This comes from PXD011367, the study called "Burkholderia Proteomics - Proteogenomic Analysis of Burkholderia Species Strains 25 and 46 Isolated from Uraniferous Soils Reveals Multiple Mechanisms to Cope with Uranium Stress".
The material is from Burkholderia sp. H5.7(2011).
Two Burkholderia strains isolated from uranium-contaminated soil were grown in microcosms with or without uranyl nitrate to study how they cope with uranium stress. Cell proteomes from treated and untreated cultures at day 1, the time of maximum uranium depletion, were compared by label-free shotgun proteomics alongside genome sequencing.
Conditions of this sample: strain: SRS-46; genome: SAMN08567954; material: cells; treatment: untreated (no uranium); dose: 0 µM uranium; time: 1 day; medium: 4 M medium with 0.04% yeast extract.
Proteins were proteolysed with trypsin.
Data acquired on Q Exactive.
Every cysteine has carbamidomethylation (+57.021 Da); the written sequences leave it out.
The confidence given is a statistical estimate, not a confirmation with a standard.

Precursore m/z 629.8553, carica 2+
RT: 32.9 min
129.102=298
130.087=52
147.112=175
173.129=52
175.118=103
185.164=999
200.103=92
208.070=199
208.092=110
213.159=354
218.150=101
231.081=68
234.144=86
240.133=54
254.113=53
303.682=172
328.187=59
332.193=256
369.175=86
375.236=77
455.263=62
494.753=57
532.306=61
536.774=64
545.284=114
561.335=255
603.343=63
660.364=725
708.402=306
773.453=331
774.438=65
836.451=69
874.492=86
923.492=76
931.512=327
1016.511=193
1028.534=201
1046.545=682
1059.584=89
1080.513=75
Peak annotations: 147.112 [y(1)], 218.150 [y(2)], 332.193 [y(3)], 532.306 [y(5)], 603.343 [y(6)], 660.364 [y(7)], 773.453 [y(8)], 874.492 [y(9)], 931.512 [y(10)], 1046.545 [y(11)], 213.159 [b(2)], 328.187 [b(3)], 129.102 [y(1)-H2O], 130.087 [y(1)-NH3], 1028.534 [y(11)-H2O], 185.164 [a(2)]
Match: VLDGTLGATVNAK (0.99)
PTMs: none
Chemical formula: C54H95N15O19
Calculated mass: 1257.6929 Da
Error: +2.5 ppm
Explained intensity: 65%
Bond coverage: 10 of 12
Neutral mass: 1257.696 Da